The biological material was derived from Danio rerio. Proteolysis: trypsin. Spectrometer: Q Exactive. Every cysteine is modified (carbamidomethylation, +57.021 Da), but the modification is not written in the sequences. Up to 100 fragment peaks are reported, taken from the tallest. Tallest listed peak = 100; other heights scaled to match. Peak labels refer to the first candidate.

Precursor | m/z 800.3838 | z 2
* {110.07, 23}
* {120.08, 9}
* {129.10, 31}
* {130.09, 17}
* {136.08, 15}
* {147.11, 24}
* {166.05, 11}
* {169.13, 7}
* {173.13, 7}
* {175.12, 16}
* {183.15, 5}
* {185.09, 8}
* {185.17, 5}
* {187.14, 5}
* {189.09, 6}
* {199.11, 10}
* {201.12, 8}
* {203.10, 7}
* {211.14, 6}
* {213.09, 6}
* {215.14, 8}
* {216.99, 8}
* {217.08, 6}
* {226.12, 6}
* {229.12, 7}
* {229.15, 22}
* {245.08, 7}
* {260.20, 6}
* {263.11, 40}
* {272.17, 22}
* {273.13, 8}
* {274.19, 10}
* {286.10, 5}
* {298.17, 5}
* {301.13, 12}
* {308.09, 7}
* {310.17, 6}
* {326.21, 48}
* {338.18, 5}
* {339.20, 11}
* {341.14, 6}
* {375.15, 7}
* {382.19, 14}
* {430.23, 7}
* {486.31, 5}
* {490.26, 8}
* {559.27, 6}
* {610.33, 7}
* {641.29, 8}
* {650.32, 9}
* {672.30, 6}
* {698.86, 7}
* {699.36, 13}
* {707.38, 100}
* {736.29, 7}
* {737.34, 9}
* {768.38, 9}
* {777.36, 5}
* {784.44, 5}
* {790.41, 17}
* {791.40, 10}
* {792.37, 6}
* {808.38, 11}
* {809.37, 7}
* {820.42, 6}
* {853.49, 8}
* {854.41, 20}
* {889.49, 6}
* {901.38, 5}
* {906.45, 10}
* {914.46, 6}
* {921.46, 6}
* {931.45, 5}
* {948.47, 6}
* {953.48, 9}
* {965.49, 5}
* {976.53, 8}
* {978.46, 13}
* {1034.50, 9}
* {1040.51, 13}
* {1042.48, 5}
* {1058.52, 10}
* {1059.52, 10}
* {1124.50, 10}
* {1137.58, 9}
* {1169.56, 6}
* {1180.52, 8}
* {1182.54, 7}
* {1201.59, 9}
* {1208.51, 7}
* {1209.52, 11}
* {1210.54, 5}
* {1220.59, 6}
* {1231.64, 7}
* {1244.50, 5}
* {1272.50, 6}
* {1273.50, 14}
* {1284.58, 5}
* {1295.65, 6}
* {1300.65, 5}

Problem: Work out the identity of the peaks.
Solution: y7 707.38, y2 272.17, y8 854.41, y8-CH4SO 790.41, y1 175.12, y10 1040.51, parent-CH4SO++ 768.38, y9 953.48, b2-H2O 185.09, y6 610.33, b2 203.10, y9-CH4SO 889.49, y11 1169.56, y12-CH4SO 1220.59, b3-H2O 298.17, y12 1284.58

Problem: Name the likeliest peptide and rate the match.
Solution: TTLDESVM(ox)PPPSGPR [90%]

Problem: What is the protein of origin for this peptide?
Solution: RAD21 cohesin complex component b (rad21b, Q1L8E1), residues 463 to 477.